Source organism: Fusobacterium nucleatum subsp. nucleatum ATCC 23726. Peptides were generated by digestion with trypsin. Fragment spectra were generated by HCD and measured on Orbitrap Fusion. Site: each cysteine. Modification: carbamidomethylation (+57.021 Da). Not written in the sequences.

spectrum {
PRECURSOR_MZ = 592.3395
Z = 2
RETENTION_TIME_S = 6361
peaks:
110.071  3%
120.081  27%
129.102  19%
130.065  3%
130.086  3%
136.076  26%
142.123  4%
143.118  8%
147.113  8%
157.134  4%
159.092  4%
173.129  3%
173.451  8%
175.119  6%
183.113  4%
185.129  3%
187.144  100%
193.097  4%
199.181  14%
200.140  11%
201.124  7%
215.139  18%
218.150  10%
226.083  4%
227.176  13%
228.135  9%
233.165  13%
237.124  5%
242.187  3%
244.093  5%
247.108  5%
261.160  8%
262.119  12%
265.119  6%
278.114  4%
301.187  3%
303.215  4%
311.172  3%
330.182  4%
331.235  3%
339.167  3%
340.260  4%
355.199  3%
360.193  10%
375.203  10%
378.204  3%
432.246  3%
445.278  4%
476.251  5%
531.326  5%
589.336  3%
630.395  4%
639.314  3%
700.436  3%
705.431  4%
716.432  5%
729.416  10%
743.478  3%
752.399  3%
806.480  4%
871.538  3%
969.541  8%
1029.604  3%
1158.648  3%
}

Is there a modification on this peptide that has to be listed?
No.

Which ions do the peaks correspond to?
y2 +KA 218.15
y3 +I 331.24
y4 +N 445.28
y6 +LF 705.43
y7 +T 806.48
y8 +Y 969.54
b2 +TI 215.14
b3 +Y 378.20
y2-H2O 200.14
y2-NH3 201.12
b3-H2O 360.19
a2 187.14
int NI 228.14
int LF-CO 233.17
int YT-CO 237.12
int IK 242.19
int YT-H2O 247.11
int LF 261.16
int FN 262.12
int YT 265.12
int LFN 375.20
int TLFN 476.25
immonium F 120.08
immonium Y 136.08

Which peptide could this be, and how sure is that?
#1 TIYTLFNIKA (99%)

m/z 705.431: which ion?
At m/z 705.431 the ion is y6, which denotes the last 6 residues (LFNIKA), charge 1+.

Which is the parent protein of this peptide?
tRNA dimethylallyltransferase (miaA, Q8R5Z6), residues 294 to 303.

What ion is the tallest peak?
m/z 187.144, ion a2, the first 2 residues (TI), charge 1+, minus CO.